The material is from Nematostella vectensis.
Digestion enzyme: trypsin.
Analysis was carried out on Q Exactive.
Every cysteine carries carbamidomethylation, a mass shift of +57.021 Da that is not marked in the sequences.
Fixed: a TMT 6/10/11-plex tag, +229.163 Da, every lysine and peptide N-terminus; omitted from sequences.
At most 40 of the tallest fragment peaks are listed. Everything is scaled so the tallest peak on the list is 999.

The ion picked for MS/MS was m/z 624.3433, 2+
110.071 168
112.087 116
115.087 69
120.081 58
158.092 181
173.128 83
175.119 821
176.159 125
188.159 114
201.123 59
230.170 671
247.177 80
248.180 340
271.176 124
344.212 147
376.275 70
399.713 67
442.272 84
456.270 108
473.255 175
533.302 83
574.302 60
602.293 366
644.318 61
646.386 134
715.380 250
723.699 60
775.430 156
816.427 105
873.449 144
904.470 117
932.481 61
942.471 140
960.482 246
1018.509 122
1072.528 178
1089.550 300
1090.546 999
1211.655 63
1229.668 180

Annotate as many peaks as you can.
175.12 → y1 +R
533.30 → y5
646.39 → y6 +I
775.43 → y7 +E
904.47 → y8 +E
344.21 → b1 +N
473.26 → b2 +E
602.29 → b3 +E
715.38 → b4 +I
816.43 → b5 +T
873.45 → b6 +G
960.48 → b7 +S
158.09 → y1-NH3
271.18 → y2-NH3
942.47 → b7-H2O
574.30 → a3
932.48 → a7
173.13 → internal-SL-CO
201.12 → internal-SL
112.09 → Imm-R-NH3
230.17 → intact tag

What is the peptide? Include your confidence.
NEEITGSLR (almost certain, 99%)

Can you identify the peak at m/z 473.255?
Assignment for m/z 473.255: b2, i.e. the first 2 residues (NE), charge 1+.

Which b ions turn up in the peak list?
b1, b2, b3, b4, b5, b6 and b7.